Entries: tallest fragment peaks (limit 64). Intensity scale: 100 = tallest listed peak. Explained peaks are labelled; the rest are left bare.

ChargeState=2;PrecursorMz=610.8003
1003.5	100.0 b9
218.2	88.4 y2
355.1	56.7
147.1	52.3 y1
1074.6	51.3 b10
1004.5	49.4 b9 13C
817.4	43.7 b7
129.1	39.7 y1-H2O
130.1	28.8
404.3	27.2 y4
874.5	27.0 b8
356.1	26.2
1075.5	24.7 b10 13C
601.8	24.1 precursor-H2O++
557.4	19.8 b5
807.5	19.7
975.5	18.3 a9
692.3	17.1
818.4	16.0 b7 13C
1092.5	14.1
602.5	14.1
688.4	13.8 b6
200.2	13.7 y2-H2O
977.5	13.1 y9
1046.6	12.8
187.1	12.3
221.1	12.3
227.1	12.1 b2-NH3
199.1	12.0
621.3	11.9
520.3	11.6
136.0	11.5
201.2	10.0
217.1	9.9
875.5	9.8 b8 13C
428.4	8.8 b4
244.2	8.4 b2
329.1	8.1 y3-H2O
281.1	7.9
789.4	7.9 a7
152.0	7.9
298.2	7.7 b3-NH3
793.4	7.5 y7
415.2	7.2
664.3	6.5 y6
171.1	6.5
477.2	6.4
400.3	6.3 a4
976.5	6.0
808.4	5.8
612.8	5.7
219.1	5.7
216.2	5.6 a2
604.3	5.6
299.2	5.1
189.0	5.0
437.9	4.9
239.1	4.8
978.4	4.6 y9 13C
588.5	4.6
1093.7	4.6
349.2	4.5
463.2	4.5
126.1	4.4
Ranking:
- SRAIEMEGEAK: confident
Molecular formula: C49H85N15O19S | Calculated monoisotopic mass: 1219.5867 Da | Bond coverage: 8 of 10 | Source protein: Band 7 protein (Ccel_1382, B8I1D8) | Species: Ruminiclostridium cellulolyticum | Neutral mass: 1219.586 Da

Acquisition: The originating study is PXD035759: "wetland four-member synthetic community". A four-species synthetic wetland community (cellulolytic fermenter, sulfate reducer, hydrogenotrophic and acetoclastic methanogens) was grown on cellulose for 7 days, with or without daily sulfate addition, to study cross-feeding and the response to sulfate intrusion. Sample conditions: organism: Ruminiclostridium cellulolyticum + Desulfovibrio vulgaris + Methanospirillum hungatei + Methanosaeta concilii; strain: H10 + Hildenborough + JF-1 + GP6; material: cells (quad-culture cell pellet); medium: modified VM medium with 10 g/L cellulose. Proteins were proteolysed with trypsin. Fragmentation: HCD; instrument: LTQ Orbitrap Elite. Low-resolution MS/MS; allow 0.5 m/z on fragment masses.